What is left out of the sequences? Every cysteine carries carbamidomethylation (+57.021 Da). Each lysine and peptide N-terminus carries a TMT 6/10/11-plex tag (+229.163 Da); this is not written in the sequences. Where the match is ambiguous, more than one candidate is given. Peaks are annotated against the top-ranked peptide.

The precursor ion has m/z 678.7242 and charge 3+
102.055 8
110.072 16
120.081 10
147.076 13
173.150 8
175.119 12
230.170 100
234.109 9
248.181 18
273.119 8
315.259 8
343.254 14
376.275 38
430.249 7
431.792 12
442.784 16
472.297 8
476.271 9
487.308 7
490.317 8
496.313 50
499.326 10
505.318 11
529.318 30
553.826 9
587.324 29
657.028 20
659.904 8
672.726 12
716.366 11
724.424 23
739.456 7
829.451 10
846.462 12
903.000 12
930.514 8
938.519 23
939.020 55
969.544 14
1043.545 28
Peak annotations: 376.28 y1 +K | 505.32 y2 +E | 431.79 y3^2 +K | 496.31 y4^2 +E | 553.83 y5^2 +N(deam) | 659.90 y7^2 +LV | 724.42 y8^2 +E | 846.46 y10^2 +ED | 343.25 b1 +L | 472.30 b2 +E | 587.32 b3 +D | 716.37 b4 +E | 829.45 b5 +L | 1043.55 b7 +VN(deam) | 487.31 y2-H2O | 315.26 a1 | 672.73 prec-H2O^3 | 102.06 imm(E) | 230.17 intact tag
Sequence: LEDELVN(deam)EKEK (confidence 99%)
Molecular formula: C81[13C]12H155N16[15N]3O30 | Error: +0.3 ppm | Matched intensity: 56% | Source protein: Tropomyosin (A4URH3) | Location: 256-266 | Order not fixed by the main ion series: none

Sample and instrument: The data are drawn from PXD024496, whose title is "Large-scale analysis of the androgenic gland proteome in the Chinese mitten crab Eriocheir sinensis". This one is from Eriocheir sinensis. The sample: material: androgenic gland. Cleavage enzyme: trypsin. MS/MS on Q Exactive HF, fragmentation by HCD.